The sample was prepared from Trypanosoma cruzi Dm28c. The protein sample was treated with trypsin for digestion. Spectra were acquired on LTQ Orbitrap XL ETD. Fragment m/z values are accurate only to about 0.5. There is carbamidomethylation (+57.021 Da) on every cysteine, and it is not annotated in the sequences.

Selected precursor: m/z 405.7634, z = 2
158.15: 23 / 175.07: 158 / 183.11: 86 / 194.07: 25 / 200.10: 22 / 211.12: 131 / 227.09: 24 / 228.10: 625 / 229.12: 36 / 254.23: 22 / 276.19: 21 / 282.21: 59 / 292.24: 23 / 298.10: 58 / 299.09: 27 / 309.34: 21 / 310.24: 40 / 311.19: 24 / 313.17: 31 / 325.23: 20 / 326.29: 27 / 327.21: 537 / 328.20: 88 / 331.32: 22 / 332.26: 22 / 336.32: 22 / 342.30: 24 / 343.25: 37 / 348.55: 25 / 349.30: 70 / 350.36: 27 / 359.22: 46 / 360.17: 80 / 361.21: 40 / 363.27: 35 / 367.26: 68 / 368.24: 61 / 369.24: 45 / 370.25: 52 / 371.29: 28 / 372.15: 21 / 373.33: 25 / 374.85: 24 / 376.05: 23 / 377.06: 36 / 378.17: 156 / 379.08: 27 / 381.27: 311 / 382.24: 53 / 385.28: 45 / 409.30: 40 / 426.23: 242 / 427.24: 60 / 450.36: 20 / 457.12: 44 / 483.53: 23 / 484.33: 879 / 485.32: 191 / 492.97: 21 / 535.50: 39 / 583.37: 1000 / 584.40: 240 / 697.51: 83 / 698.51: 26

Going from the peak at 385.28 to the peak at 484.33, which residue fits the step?
That is a gap of 99.05, so it matches valine (V) (residue mass 99.07).

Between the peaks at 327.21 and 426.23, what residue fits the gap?
Observed difference: 99.02. Matching residue: valine (V). Residue mass: 99.07.

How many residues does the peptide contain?
Residue count: 7.

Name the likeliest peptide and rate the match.
LNVVPIR
Conf.: 99%

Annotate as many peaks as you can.
y1+ (175.07), a2+ (200.10), b2-NH3+ (211.12), b2+ (228.10), b3-NH3+ (310.24), b3+ (327.21), y3-H2O+ (367.26), y3+ (385.28), b4-NH3+ (409.30), b4+ (426.23), b4+ isotope (427.24), y4+ (484.33), y4+ isotope (485.32), y5+ (583.37), y5+ isotope (584.40), y6+ (697.51), y6+ isotope (698.51)

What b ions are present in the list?
b2, b3 and b4.